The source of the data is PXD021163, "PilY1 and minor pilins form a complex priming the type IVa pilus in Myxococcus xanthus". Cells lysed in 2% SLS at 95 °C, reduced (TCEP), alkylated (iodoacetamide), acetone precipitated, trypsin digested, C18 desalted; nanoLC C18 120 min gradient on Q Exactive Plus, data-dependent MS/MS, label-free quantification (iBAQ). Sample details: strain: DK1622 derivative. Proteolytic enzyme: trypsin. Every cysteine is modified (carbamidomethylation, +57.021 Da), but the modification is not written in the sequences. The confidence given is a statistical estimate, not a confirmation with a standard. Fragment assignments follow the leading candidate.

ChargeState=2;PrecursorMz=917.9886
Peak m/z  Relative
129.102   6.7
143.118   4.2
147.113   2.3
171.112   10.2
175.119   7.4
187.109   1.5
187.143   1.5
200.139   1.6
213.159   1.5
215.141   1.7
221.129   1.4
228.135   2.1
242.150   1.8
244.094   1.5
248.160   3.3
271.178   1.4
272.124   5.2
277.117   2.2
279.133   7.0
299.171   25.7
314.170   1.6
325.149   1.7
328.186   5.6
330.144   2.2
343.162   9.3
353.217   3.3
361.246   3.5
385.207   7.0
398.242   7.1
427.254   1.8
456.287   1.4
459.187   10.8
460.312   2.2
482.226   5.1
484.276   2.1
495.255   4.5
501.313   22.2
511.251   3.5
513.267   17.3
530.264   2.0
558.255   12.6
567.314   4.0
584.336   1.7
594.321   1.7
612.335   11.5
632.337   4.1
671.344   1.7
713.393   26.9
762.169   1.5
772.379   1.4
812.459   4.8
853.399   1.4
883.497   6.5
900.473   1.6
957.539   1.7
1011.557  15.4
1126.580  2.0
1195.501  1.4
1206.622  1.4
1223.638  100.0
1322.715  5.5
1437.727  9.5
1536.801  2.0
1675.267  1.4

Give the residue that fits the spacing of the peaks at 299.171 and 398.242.
A difference of 99.071 is observed; it matches valine (V), residue mass 99.068.

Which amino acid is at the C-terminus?
Arginine, written R.

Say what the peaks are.
1223.638 (y13), 713.393 (y7), 299.171 (b3), 501.313 (y5), 513.267 (b5), 1011.557 (y11), 612.335 (b6), 171.112 (b2), 1437.727 (y15), 343.162 (QVD internal), 175.119 (y1), 398.242 (b4), 883.497 (y9), 1322.715 (y14), 812.459 (y8), 495.255 (b5-H2O), 143.118 (a2), 511.251 (PDGAAV internal), 228.135 (QV internal), 1536.801 (y16), 1126.580 (y12), 242.150 (LQ internal), 584.336 (a6), 594.321 (b6-H2O), 314.170 (VDV internal), 200.139 (QV-CO internal), 244.094 (DGA internal), 271.178 (a3)

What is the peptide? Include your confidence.
GLQVDVPDGAAVPDGAVVR
Estimated confidence: high

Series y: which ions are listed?
y1, y5, y7, y8, y9, y11, y12, y13, y14, y15 and y16.

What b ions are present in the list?
b2, b3, b4, b5 and b6.